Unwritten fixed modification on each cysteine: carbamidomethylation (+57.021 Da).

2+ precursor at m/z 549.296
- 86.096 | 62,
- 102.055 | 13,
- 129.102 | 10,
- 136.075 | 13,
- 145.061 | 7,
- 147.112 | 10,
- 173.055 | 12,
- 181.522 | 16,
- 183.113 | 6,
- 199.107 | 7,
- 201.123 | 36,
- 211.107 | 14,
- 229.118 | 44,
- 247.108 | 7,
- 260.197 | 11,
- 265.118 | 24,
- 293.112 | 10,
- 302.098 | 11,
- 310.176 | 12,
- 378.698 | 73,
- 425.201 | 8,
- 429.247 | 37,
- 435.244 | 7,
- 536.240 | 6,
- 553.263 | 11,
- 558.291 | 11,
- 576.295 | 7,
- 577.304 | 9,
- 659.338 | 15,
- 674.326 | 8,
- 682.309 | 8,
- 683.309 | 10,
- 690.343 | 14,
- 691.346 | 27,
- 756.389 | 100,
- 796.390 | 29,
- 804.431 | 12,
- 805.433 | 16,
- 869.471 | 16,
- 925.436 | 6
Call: EVLPTEPQGK (confidence 99%)
Modifications: none
Formula: C48H80N12O17
Intensity explained: 63%
Bonds covered: 6 of 9
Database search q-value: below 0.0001
Ions assigned:
| m/z | ion |
|---|---|
| 86.10 | immonium L/I |
| 102.06 | a1 |
| 129.10 | y1-18 |
| 147.11 | y1 |
| 199.11 | internal PT |
| 201.12 | a2 |
| 211.11 | b2-18 |
| 229.12 | b2 |
| 378.70 | y7^2+ |
| 425.20 | internal PTEP |
| 429.25 | y4 |
| 435.24 | y8^2+ |
| 553.26 | internal PTEPQ |
| 558.29 | y5 |
| 659.34 | y6 |
| 756.39 | y7 |
| 869.47 | y8 |

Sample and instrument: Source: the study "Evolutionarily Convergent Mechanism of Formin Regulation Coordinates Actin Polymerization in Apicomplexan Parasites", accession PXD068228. Source organism: Toxoplasma gondii ME49. The sample: strain: ME49; extract: in-gel tryptic digest. The protease here was trypsin. Mass spectrometer used: Orbitrap Eclipse.